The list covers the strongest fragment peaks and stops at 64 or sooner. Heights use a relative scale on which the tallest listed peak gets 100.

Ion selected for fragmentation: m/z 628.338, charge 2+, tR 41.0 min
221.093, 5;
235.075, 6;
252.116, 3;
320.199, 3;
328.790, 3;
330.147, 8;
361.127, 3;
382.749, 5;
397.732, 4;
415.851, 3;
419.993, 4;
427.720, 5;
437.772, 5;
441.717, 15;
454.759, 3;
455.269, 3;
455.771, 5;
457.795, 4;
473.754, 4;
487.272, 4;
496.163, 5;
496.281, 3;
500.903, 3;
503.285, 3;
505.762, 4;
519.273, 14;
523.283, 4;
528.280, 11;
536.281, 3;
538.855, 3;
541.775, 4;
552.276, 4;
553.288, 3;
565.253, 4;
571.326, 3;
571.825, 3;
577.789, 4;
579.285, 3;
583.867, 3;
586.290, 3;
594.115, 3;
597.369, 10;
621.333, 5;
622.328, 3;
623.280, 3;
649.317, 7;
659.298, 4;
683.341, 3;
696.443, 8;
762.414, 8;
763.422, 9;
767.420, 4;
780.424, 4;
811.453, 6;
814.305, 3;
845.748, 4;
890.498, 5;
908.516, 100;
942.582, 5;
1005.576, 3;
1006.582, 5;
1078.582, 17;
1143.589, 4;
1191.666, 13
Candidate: ISM[+15.9949]PDVSLHLK
Assignment confidence: 0.99
Mods: oxidation on M3 | Formula: C55H94N14O17S | Cleavages seen: 5 of 10 | Observed mass: 1254.661 Da
Peak assignments:
  597.369 y(5)
  696.443 y(6)
  811.453 y(7)
  908.516 y(8)
  454.759 y(8)(2+)
  528.280 y(9)(2+)
  659.298 b(6)
  890.498 y(8)-H2O
  496.281 y(9)-CH4SO(2+)
  519.273 y(9)-H2O(2+)
  1078.582 y(10)-CH4SO
  330.147 b(3)-H2O
  235.075 int. SM[+15.9949]

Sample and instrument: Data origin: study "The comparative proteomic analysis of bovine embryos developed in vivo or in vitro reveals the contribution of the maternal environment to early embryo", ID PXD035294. Origin (species): Bos taurus. The study compares the proteome of bovine embryos developed in vivo (recovered from superovulated, inseminated donors) with embryos produced in vitro, to assess the maternal contribution to early development. Pools of 4 grade-1 embryos at five stages (4-6 cell, 8-12 cell, morula, compact morula, blastocyst) were analysed by label-free quantitative nanoLC-MS/MS, with 3-4 pools per origin and stage. Sample conditions: material: pool of 4 embryos; time: blastocyst. Protein cleavage by trypsin. Mass spectrometer: timsTOF.